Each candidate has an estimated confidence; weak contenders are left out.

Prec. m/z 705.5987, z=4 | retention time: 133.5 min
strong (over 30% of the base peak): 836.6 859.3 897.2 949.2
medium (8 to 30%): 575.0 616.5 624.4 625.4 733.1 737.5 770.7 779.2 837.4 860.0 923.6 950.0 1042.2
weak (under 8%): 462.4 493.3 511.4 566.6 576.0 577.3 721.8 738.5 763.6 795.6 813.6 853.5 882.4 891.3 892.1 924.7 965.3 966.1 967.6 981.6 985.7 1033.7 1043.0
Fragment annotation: y4 (511.4) | y5 +L (624.4) | y6 +L (737.5) | y7 +W (923.6) | y7²⁺ (462.4) | y9²⁺ +PQ (575.0) | b11²⁺ (616.5) | b14²⁺ +PID (779.2) | b15²⁺ +D (836.6) | b17²⁺ +PQ (949.2) | b18²⁺ +W (1042.2) | b19³⁺ +L (733.1) | b20³⁺ +L (770.7) | b22³⁺ +EH (859.3) | b23³⁺ +L (897.2) | y4-H2O (493.3) | y5 iso1 (625.4) | y6 iso1 (738.5) | y7 iso1 (924.7)
Peptide call: AEMHPWAGHDVPIDDPQWLLEHLL
Estimated confidence: confident
Modifications: none
Molecular formula: C130H187N33O36S
Monoisotopic mass: 2818.3537 Da
Precursor mass error: +4.2 ppm
Cleavages seen: 9 of 23
Source protein: Alpha/beta hydrolase (B9G79_07130, A0A1Z3N7A8)
Residues: 223-246
Taxon: Bdellovibrio bacteriovorus
Residues whose order the peaks leave open: A1-V11, P12-D14, P16-Q17, E21-H22

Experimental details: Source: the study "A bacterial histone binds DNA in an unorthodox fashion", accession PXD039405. Whole cell extracts or sucrose-gradient fractions digested with LysC/trypsin (iST PreOmics kit); nano-LC C18 with DMSO/formic acid gradients; data-dependent positive mode on Q Exactive (HCD) or LTQ Orbitrap Velos (CID); MaxQuant label-free quantification. Sample conditions: organism: Bdellovibrio bacteriovorus; material: cells; extract: sucrose gradient top fraction (soluble cytosolic proteins); method: LTQ Orbitrap Velos, CID, 120 min stepped gradient. For digestion, trypsin was used. Spectra were acquired by CID fragmentation. Expect fragment mass errors of up to 0.5 m/z.